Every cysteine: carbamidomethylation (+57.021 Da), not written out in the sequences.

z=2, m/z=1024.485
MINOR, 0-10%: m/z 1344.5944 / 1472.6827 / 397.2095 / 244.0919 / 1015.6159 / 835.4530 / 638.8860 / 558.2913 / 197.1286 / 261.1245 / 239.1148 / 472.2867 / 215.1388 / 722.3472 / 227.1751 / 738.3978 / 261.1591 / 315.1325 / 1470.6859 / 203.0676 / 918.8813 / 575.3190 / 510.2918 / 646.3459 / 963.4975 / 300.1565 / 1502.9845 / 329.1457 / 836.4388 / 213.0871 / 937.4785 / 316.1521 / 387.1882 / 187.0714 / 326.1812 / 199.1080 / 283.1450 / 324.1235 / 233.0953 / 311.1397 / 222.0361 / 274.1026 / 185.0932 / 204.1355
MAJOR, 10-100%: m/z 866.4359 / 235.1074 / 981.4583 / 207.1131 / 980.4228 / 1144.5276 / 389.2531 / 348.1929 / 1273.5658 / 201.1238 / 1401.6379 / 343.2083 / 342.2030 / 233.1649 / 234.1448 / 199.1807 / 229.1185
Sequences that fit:
#1 SFLLDAGAEYN[Deamidated]GYAADLTR: 0.99
Elemental formula: C91H134N22O32
Explained intensity: 72%
Cleavages seen: 12 of 18
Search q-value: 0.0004
Precursor neutral mass: 2046.955 Da
Order not fixed by the main ion series: S1-F2, L4-D5, G12-Y13, A15-D16, L17-R19
Fragment annotation:
187.0714 → internal-DA
197.1286 → internal-LT-H2O
199.1807 → internal-LL-CO
201.1238 → internal-LD-CO
207.1131 → a2
215.1388 → internal-LT
227.1751 → internal-LL
229.1185 → internal-LD
233.1649 → internal-FL-CO
235.1074 → b2
244.0919 → internal-DAG
261.1591 → internal-FL
300.1565 → internal-LDA
315.1325 → internal-DAGA
329.1457 → internal-AGAE
342.2030 → internal-LLD
348.1929 → b3
389.2531 → y3
558.2913 → b5-H2O
575.3190 → y5
646.3459 → y6
866.4359 → y8
981.4583 → y9
1144.5276 → y10
1273.5658 → y11
1344.5944 → y12
1401.6379 → y13
1472.6827 → y14

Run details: The sample: organism: Escherichia coli prey with Bdellovibrio bacteriovorus predator; strain: B. bacteriovorus HD100 Δbd0875 on E. coli S17-1; material: empty bdelloplasts enriched by Percoll gradient; genotype: predator deletion of bd0875 (MIDAS adhesin). Digest: trypsin. Mass spectrometer: Q Exactive. Fragmentation method: HCD.